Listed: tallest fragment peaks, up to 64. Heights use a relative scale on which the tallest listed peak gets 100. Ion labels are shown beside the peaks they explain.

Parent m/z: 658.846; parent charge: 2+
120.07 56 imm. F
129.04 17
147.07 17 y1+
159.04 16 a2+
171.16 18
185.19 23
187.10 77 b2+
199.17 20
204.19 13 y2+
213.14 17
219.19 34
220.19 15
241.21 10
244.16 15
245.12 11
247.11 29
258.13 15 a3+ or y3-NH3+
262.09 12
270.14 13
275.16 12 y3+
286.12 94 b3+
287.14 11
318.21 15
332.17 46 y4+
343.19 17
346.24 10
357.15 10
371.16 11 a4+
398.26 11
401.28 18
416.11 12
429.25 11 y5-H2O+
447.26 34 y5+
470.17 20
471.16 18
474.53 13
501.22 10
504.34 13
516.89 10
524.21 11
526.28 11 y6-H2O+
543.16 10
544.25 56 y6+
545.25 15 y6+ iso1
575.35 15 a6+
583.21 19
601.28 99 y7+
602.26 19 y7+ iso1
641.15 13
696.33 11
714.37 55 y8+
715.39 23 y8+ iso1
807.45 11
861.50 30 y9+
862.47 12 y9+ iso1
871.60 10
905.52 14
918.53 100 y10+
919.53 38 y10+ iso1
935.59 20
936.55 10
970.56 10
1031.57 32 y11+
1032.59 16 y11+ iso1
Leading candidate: GEVLGFLGPN[+0.9840]GAGK, confident
Modified residues: deamidation on N10; Calculated mass: 1315.6772 Da; Bonds covered: 12 of 13; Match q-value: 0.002; Protein's organism: Ruminiclostridium cellulolyticum; Neutral mass: 1315.677 Da

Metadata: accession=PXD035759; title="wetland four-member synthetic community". Sample conditions: organism: Ruminiclostridium cellulolyticum + Desulfovibrio vulgaris + Methanospirillum hungatei + Methanosaeta concilii; strain: H10 + Hildenborough + JF-1 + GP6; material: cells (quad-culture cell pellet); medium: modified VM medium with 10 g/L cellulose. Enzyme used for proteolysis: trypsin. Fragment spectra were generated by HCD and measured on LTQ Orbitrap Elite. Low-resolution MS/MS; allow 0.5 m/z on fragment masses.